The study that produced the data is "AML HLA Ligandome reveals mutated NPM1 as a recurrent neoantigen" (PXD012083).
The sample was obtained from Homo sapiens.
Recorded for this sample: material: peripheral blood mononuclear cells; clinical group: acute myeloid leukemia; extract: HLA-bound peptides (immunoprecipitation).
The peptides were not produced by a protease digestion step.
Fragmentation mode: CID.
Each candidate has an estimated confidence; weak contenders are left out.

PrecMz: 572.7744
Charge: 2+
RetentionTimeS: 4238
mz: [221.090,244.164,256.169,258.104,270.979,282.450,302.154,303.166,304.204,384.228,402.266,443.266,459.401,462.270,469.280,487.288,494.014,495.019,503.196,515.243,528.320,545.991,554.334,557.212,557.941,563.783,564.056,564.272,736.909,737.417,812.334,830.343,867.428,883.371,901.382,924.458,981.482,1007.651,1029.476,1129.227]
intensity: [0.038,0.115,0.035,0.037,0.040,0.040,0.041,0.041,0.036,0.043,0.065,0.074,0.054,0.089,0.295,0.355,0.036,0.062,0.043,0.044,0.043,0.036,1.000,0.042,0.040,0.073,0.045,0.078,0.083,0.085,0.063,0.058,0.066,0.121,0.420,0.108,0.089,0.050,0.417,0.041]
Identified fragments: 244.16 (y(2)), 462.27 (y(4)), 867.43 (y(8)), 924.46 (y(9)), 981.48 (y(10)), 221.09 (b(2)), 830.34 (b(8)), 901.38 (b(9)), 1029.48 (b(10)), 515.24 (b(10)²⁺), 503.20 (b(6)-NH3), 812.33 (b(8)-H2O), 883.37 (b(9)-H2O)
First choice: YGGGGQYFAKP 99%
Chemical formula: C54H73N13O15
Theoretical neutral mass: 1143.5349 Da
Precursor error: -0.6 ppm
Explained intensity: 37%
Backbone bonds with an ion: 7 of 10
Measured neutral mass: 1143.534 Da
Order taken from the database: G4-Y7